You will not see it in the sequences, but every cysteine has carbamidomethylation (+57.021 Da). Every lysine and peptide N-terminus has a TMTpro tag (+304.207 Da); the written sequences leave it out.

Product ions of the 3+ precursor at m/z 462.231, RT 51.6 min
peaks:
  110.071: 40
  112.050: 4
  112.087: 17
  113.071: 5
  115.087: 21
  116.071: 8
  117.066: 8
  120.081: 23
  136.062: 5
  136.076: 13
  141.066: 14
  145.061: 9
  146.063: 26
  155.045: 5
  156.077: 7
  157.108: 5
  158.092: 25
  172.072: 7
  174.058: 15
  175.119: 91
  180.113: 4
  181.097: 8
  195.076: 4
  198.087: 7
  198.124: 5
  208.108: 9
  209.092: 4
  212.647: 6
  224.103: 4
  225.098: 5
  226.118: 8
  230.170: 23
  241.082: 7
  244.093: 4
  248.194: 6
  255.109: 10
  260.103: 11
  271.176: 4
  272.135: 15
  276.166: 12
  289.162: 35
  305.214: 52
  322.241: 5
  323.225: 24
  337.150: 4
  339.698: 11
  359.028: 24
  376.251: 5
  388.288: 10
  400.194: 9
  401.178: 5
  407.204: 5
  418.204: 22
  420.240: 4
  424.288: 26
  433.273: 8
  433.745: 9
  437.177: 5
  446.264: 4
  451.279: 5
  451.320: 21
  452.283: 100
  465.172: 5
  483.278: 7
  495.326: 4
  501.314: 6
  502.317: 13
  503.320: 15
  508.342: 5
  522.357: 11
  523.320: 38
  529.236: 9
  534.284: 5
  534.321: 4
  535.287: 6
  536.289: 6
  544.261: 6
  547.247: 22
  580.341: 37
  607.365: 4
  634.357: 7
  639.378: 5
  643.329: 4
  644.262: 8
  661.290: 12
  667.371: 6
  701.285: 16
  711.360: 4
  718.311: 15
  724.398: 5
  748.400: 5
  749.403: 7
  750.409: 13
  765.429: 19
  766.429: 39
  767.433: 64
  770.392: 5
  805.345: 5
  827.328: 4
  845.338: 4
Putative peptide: FAGSGNEENR, secure
Modified residues: only the fixed ones | Elemental formula: C51[13C]7H90N16[15N]2O21 | Matched intensity: 45% | Cleavages seen: 9 of 9 | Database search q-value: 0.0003 | From protein: NHL repeat-containing protein 2 (NHLRC2, Q8NBF2) | Organism: Homo sapiens | Residues whose order the peaks leave open: none
Assignments:
m/z 112.087: immonium R-NH3
m/z 120.081: immonium F
m/z 157.108: y1-H2O
m/z 158.092: y1-NH3
m/z 175.119: y1
m/z 272.135: y2-NH3
m/z 289.162: y2
m/z 305.214: intact tag
m/z 400.194: y3-H2O
m/z 401.178: y3-NH3
m/z 418.204: y3
m/z 424.288: a1
m/z 452.283: b1
m/z 495.326: a2
m/z 523.320: b2
m/z 529.236: y4-H2O
m/z 547.247: y4
m/z 580.341: b3
m/z 639.378: a4
m/z 644.262: y5-NH3
m/z 661.290: y5
m/z 667.371: b4
m/z 701.285: y6-NH3
m/z 718.311: y6
m/z 724.398: b5
m/z 805.345: y7
m/z 845.338: y8-NH3

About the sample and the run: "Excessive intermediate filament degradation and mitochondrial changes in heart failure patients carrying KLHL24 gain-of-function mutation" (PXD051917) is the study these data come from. Source species: Homo sapiens. The digesting enzyme was trypsin. Instrument: Orbitrap Exploris 480, HCD.